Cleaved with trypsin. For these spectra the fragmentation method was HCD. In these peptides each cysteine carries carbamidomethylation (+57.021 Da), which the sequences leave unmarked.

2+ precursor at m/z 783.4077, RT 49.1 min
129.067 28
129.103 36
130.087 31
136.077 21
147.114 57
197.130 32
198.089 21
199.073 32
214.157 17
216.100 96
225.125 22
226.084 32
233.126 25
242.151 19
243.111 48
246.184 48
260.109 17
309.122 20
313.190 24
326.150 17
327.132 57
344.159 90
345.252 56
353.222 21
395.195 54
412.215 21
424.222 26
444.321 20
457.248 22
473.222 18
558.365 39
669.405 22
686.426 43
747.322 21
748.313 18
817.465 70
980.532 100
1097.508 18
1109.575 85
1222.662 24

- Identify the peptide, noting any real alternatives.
  TNQLQ(deam)YMQNVVVK [high]

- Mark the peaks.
  y1-H2O at 129.10 | y1-NH3 at 130.09 | imm(Y) at 136.08 | y1 at 147.11 | b2-H2O at 198.09 | b2-NH3 at 199.07 | int(QL-CO) at 214.16 | b2 at 216.10 | int(QL) at 242.15 | int(NQ) at 243.11 | y2 at 246.18 | int(MQ) at 260.11 | int(NVV) at 313.19 | b3-H2O at 326.15 | b3-NH3 at 327.13 | b3 at 344.16 | y3 at 345.25 | y4 at 444.32 | b4 at 457.25 | int(MQNV) at 473.22 | y5 at 558.37 | y6-NH3 at 669.41 | y6 at 686.43 | y7 at 817.47 | y8 at 980.53 | y9 at 1109.58 | y10 at 1222.66

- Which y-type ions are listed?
  y1, y2, y3, y4, y5, y6, y7, y8, y9 and y10.

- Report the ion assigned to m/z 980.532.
  The annotation at m/z 980.532 is y8, which stands for the last 8 residues (YMQNVVVK), charge 1+.

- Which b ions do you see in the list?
  b2, b3 and b4.